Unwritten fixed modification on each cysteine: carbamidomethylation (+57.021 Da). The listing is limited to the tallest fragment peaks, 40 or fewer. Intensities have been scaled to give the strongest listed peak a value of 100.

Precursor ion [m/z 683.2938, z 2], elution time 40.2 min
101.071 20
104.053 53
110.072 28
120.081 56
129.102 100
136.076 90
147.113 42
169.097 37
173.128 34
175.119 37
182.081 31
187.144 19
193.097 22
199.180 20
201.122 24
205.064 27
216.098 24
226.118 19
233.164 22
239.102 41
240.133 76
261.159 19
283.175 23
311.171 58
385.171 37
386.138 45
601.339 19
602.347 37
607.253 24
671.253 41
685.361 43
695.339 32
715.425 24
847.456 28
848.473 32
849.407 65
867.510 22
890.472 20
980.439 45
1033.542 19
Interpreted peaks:
| m/z | ion |
|---|---|
| 136.076 | imm(Y) |
| 240.133 | b(3) |
| 849.407 | b(10) |
| 311.171 | b(4) |
| 104.053 | imm(M) |
| 386.138 | y(3) |
| 671.253 | y(6) |
| 239.102 | y(2) |
| 169.097 | b(2) |
| 385.171 | internal PATD |
| 695.339 | b(8) |
| 182.081 | y(1) |
| 205.064 | internal M(+15.99)G |
| 607.253 | y(6)-CH4SO |
| 283.175 | a(4) |
Top hit: APAAPATDPGMM(+15.99)GY (prob. 0.98)
PTMs: oxidation on M12; Precursor mass error: -0.8 ppm; Explained intensity: 47%; Backbone bonds with an ion: 8 of 13; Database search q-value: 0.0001; Stretches of unproven order: A1-P2, P5-D8, P9-G10

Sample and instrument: Protease used: trypsin.